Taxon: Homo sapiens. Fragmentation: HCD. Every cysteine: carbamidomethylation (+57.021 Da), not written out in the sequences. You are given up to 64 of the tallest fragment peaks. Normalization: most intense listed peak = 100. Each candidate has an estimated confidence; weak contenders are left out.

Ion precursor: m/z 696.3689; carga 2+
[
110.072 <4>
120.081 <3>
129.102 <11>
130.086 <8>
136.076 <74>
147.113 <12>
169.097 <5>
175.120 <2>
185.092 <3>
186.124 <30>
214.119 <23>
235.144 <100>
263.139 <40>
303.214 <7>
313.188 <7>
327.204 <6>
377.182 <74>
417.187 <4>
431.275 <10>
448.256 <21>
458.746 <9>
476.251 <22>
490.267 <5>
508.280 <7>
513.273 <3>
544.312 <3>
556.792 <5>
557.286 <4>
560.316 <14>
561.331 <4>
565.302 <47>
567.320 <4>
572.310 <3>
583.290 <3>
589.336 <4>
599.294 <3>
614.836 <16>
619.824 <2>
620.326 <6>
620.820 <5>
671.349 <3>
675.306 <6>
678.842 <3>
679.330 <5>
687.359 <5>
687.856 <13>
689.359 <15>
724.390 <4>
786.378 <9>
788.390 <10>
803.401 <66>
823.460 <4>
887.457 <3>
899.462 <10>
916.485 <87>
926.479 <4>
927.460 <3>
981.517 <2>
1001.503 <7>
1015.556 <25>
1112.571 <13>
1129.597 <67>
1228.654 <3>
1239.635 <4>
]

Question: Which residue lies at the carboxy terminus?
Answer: The residue is lysine (K).

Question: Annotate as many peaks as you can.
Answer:
147.113	y1 +K
303.214	y2 +R
431.275	y3 +Q
560.316	y4 +E
689.359	y5 +E
803.401	y6 +N
916.485	y7 +L
458.746	y7++
1015.556	y8 +V
508.280	y8++
1129.597	y9 +N
565.302	y9++
1228.654	y10 +V
614.836	y10++
263.139	b2 +YV
377.182	b3 +N
476.251	b4 +V
589.336	b5 +L
129.102	y1-H2O
130.086	y1-NH3
671.349	y5-H2O
786.378	y6-NH3
899.462	y7-NH3
1112.571	y9-NH3
556.792	y9-NH3++
572.310	b5-NH3
235.144	a2
448.256	a4
687.359	parent-H2O++
687.856	parent-NH3++
186.124	internal VN-CO
214.119	internal VN
313.188	internal VNV
327.204	internal NVL
136.076	immonium Y

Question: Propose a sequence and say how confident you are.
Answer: YVNVLNEEQRK, near certain

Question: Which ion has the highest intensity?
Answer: The peak at m/z 235.144 is a2: the first 2 residues (YV), charge 1+, minus CO.

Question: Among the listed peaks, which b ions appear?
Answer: b2, b3, b4 and b5.

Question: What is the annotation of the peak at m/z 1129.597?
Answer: Peak at m/z 1129.597, assigned y9: the last 9 residues (NVLNEEQRK), charge 1+.

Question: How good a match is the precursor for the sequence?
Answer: The m/z calculates to 696.3675, so the error is +2.0 ppm.